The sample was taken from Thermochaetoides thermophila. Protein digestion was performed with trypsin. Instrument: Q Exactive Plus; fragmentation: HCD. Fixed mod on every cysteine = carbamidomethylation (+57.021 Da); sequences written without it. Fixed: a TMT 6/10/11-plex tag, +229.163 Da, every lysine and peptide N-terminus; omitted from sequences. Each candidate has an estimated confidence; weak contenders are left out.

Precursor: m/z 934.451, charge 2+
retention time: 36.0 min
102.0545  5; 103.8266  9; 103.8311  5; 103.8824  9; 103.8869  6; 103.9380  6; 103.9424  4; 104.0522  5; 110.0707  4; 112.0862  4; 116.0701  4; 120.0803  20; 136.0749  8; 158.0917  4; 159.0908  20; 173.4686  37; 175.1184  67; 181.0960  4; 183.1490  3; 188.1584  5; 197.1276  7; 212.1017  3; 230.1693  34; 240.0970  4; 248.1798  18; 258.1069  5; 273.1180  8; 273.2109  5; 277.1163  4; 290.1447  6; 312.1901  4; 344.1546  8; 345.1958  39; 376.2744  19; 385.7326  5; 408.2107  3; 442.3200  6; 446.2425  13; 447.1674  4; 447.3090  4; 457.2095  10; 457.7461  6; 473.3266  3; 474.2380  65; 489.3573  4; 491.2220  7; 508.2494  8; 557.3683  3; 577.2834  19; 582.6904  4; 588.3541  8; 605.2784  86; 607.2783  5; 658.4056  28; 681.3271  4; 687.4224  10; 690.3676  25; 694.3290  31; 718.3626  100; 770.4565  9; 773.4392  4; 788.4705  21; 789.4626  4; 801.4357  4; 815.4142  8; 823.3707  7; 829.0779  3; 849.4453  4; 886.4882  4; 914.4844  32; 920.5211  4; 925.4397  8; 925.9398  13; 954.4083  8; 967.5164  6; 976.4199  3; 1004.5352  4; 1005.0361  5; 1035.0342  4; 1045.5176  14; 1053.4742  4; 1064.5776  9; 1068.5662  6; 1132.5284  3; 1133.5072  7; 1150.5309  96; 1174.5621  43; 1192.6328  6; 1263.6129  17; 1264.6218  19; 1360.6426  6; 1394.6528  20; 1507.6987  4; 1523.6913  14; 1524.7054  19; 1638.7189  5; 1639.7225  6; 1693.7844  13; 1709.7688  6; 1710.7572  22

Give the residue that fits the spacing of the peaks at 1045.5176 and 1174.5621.
That is a gap of 129.0445, so it matches glutamate (E) (residue mass 129.0426).

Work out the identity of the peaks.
{"y1 +R": 175.1184, "y2 +D": 290.1447, "y4 +FA": 508.2494, "y5 +W": 694.3290, "y6 +E": 823.3707, "y7 +M": 954.4083, "y8 +V": 1053.4742, "y9 +P": 1150.5309, "y10 +L": 1263.6129, "y11 +M": 1394.6528, "y12 +E": 1523.6913, "b1 +D": 345.1958, "b2 +E": 474.2380, "b3 +M": 605.2784, "b4 +L": 718.3626, "b5 +P": 815.4142, "b6 +V": 914.4844, "b7 +M": 1045.5176, "b8 +E": 1174.5621, "b9 +W": 1360.6426, "b10 +F": 1507.6987, "b12 +AD": 1693.7844, "y1-NH3": 158.0917, "y2-NH3": 273.1180, "y3-NH3": 344.1546, "y4-NH3": 491.2220, "y9-H2O": 1132.5284, "y9-NH3": 1133.5072, "a2": 446.2425, "a3": 577.2834, "a4": 690.3676, "a6": 886.4882, "p-H2O²⁺": 925.4397, "p-NH3²⁺": 925.9398, "internal PV": 197.1276, "internal MEW": 447.1674, "internal PVME": 457.2095, "Imm-E": 102.0545, "Imm-M": 104.0522, "Imm-R-NH3": 112.0862, "Imm-F": 120.0803, "Imm-W": 159.0908, "whole tag": 230.1693, "y10 iso1": 1264.6218, "y12 iso1": 1524.7054}

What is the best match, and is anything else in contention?
DEMLPVMEWFADR
Match confidence: confident

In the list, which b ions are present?
b1, b2, b3, b4, b5, b6, b7, b8, b9, b10 and b12.

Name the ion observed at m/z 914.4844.
The peak at m/z 914.4844 belongs to b6, i.e. the first 6 residues (DEMLPV), charge 1+.

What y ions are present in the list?
y1, y2, y4, y5, y6, y7, y8, y9, y10, y11 and y12.

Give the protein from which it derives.
Phospholipase/carboxylesterase/thioesterase domain-containing protein (CTHT_0066650, G0SGK4, Chaetomium thermophilum), residues 266 to 278.